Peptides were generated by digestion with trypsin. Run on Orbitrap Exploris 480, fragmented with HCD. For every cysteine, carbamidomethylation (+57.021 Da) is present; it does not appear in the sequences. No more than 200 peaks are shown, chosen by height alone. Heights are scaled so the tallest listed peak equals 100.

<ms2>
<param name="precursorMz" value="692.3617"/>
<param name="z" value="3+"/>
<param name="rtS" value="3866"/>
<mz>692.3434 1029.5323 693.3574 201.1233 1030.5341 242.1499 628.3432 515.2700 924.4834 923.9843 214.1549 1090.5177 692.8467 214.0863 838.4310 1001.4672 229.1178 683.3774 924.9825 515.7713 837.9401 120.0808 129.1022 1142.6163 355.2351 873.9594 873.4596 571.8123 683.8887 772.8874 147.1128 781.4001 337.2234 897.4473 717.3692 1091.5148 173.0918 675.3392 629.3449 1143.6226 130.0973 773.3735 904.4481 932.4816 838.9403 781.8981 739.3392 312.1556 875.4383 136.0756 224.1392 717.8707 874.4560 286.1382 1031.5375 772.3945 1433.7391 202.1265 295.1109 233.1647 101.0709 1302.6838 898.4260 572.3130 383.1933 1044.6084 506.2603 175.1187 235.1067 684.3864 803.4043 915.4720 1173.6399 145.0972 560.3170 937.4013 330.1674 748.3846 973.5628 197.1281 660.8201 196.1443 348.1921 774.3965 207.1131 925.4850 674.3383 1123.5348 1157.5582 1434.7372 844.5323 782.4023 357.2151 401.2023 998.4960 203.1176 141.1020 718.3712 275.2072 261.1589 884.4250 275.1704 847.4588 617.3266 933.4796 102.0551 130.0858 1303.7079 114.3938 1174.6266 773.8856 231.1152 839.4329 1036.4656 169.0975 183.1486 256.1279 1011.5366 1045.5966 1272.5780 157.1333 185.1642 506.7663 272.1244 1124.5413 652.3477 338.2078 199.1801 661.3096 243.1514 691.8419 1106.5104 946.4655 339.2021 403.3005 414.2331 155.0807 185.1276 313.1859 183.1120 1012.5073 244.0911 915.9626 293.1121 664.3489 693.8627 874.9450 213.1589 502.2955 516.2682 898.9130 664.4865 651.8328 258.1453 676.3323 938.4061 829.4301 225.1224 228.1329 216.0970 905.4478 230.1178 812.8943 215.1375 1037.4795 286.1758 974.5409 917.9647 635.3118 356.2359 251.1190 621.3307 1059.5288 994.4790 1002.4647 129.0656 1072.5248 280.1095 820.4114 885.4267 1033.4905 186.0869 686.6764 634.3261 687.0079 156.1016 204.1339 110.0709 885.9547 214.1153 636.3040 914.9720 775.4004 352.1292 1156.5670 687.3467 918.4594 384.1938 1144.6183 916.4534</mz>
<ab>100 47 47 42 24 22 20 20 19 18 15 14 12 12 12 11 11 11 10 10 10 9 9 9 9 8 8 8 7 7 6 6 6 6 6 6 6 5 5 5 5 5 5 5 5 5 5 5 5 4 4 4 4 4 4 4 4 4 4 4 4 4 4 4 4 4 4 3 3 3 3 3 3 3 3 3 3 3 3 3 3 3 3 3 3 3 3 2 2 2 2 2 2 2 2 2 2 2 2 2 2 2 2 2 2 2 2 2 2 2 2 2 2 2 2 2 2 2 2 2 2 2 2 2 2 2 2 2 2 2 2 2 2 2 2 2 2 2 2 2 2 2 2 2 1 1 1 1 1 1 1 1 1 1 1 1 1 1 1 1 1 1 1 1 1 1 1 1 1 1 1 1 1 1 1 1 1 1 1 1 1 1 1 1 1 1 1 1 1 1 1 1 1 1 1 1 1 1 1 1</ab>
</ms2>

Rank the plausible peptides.
DITALQMEEAEAEQLKKK, secure, 99%

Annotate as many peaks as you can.
101.0709 Q immonium
102.0551 E immonium
129.1022 y1-H2O
130.0858 y1-NH3
147.1128 y1
201.1233 a2
202.1265 a2 isotope
229.1178 b2
272.1244 internal AEA
275.2072 y2
286.1758 internal ITA
312.1556 b3-H2O
313.1859 internal ALQ
330.1674 b3
383.1933 b4-H2O
384.1938 b4-H2O isotope
401.2023 b4
403.3005 y3
414.2331 internal TALQ
686.6764 prec-NH3+++
687.0079 prec-NH3+++ isotope
687.3467 prec-NH3+++ 2nd isotope
717.3692 y12++
717.8707 y12++ isotope
718.3712 y12++ 2nd isotope
772.3945 y13-H2O++
772.8874 y13-NH3++
773.3735 b7
781.4001 y13++
781.8981 y13++ isotope
782.4023 y13++ 2nd isotope
829.4301 y14-NH3++
837.9401 y14++
844.5323 y7
873.4596 y15++
873.9594 y15++ isotope
874.4560 y15++ 2nd isotope
884.4250 b8-H2O
885.4267 b8-H2O isotope
914.9720 y16-H2O++
915.4720 y16-NH3++
923.9843 y16++
924.4834 y16++ isotope
924.9825 y16++ 2nd isotope
925.4850 y16++ 3rd isotope
973.5628 y8
1044.6084 y9
1173.6399 y10
1302.6838 y11
1433.7391 y12
1434.7372 y12 isotope
Looks chimeric with: QILPGTVDNASLR (2+), giving y1 175.1187, b2 242.1499, b3 355.2351, y5 560.3170, y6 675.3392, y9 932.4816, y10 1029.5323, y11 1142.6163